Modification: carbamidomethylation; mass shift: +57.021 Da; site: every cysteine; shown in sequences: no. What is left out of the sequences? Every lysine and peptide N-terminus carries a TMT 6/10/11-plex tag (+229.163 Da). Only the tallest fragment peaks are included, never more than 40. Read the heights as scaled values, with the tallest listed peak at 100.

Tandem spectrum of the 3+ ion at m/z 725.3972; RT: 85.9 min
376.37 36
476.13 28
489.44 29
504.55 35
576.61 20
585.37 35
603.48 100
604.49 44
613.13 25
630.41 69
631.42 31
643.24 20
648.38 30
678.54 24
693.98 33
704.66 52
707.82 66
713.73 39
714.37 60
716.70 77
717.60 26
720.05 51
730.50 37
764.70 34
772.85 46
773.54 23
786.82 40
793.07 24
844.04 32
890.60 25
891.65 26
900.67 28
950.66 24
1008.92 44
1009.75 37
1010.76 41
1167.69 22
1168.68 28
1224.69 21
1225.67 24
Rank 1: AQSNPYYNGPHLNLK
Assignment confidence: very strong
Mods: only the fixed ones
Elemental formula: C93[13C]8H154N24[15N]2O27
Precursor error: +0.5 ppm
Intensity explained: 49%
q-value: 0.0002
Protein: LIM domain only protein 7 (LMO7, Q8WWI1)
Location: 180-194
Organism: Homo sapiens
Precursor neutral mass: 2173.170 Da
Stretches of unproven order: A1-N4, P5-Y6, Y7-N8, P10-H11
Annotated peaks: 376.37 [y1] | 489.44 [y2] | 603.48 [y3] | 716.70 [y4] | 950.66 [y6] | 476.13 [y6++] | 504.55 [y7++] | 643.24 [y9++] | 772.85 [y11++] | 630.41 [b4] | 890.60 [b6] | 1167.69 [b8] | 1224.69 [b9] | 613.13 [b9++] | 786.82 [b12++] | 585.37 [y3-H2O] | 604.49 [y3 M+1] | 631.42 [b4 M+1] | 717.60 [y4 M+1]

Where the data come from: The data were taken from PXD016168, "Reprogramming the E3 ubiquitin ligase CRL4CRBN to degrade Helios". Species of origin: Homo sapiens. Sample details: run type: fraction series; strain: Jurkat; material: cells; health: T-cell acute lymphoblastic leukemia cell line; time: 4 hours; tmt channels: vehicle (DMSO) x3, ALV1 1 µM, ALV2 1 µM; fraction: 18. The proteins were cleaved with trypsin. Peptides were fragmented with CID and the spectra were recorded on Orbitrap Fusion Lumos. MS2 resolution: low (0.5 m/z tolerance).